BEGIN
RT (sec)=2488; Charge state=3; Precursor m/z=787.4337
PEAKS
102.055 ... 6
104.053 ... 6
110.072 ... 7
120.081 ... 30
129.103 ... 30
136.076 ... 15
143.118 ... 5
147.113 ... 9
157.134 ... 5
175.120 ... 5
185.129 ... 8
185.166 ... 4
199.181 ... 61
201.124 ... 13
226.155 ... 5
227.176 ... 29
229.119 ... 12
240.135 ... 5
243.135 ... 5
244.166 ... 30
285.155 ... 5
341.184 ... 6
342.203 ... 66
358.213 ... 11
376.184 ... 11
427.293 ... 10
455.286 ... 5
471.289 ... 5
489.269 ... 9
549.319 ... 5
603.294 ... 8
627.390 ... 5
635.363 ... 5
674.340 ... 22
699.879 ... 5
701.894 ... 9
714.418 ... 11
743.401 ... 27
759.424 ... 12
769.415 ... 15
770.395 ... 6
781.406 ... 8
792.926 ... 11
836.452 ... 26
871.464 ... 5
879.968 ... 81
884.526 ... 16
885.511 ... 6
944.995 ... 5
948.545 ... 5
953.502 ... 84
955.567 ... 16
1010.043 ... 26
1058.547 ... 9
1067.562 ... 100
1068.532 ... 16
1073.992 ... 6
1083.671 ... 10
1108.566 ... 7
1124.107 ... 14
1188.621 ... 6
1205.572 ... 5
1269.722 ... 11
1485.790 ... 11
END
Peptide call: LLDLFSSVSEGEKAGLSGVLNPK - 99%
PTMs: none; Elemental formula: C105H174N26O35; Monoisotopic mass: 2359.2635 Da; Mass error: +6.7 ppm; Bond coverage: 19 of 22; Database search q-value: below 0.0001; Species: Methanococcus maripaludis
Ion assignments:
1067.562 y21++
953.502 y19++
879.968 y18++
342.203 b3+
199.181 a2+
120.081 immonium F
129.103 y1-H2O+
244.166 y2+
227.176 b2+
743.401 y15++
1010.043 y20++
836.452 y17++
884.526 y9+
955.567 y10+
1124.107 y22++
201.124 int LS
229.119 int LD
792.926 y16++
358.213 y3+
714.418 y7+
1485.790 y15+
1269.722 y13+
427.293 a4+
1083.671 y11+
147.113 y1+
1058.547 y21-H2O++
489.269 int LDLF
102.055 immonium E
341.184 y3-NH3+
226.155 y2-H2O+
455.286 b4+
699.879 y14++
871.464 y18-NH3++
635.363 y13++
944.995 y19-NH3++
471.289 y4+
627.390 y6+

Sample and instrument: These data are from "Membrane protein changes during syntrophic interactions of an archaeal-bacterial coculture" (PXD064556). The study's record names Nitratidesulfovibrio vulgaris str. Hildenborough and Methanococcus maripaludis S2. Experimental condition: treatment: monoculture; material: whole cells; medium: CCMA medium, anaerobic, 37 °C; time: stationary phase. Proteolytic enzyme: trypsin. For these measurements the instrument was Orbitrap Exploris 480 and fragmentation was done by HCD.